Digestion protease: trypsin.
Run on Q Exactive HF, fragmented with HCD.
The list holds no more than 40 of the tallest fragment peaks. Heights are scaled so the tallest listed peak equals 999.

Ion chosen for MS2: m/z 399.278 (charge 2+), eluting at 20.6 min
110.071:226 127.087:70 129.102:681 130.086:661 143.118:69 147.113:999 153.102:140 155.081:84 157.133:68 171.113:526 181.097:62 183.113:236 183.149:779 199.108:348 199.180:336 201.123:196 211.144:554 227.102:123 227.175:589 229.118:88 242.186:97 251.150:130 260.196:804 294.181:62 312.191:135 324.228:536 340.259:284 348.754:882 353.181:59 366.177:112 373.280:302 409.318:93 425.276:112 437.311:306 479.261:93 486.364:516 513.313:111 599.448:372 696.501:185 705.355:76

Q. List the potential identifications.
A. TPIIIIK
Chance of being right: 95%

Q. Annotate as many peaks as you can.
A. 129.102: y1-H2O; 130.086: y1-NH3; 147.113: y1; 171.113: a2; 181.097: b2-H2O; 183.149: int. PI-CO; 199.108: b2; 199.180: int. II-CO; 211.144: int. PI; 227.175: int. II; 242.186: y2-H2O; 260.196: y2; 294.181: b3-H2O; 312.191: b3; 324.228: int. PII; 340.259: int. III; 348.754: y6(2+); 373.280: y3; 425.276: b4; 437.311: int. PIII; 486.364: y4; 599.448: y5; 696.501: y6

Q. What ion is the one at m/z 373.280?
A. The ion y3 accounts for m/z 373.280: the last 3 residues (IIK), charge 1+.

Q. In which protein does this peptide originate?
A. Scinderin (PAL_GLEAN10021783, L5KNQ4), residues 689 to 695; the same sequence is also encoded elsewhere (other genes: 2).

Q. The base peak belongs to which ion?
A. The identity of the m/z 147.113 peak is y1: the last residue (K), charge 1+.

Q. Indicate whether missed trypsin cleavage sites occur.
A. Count: 0.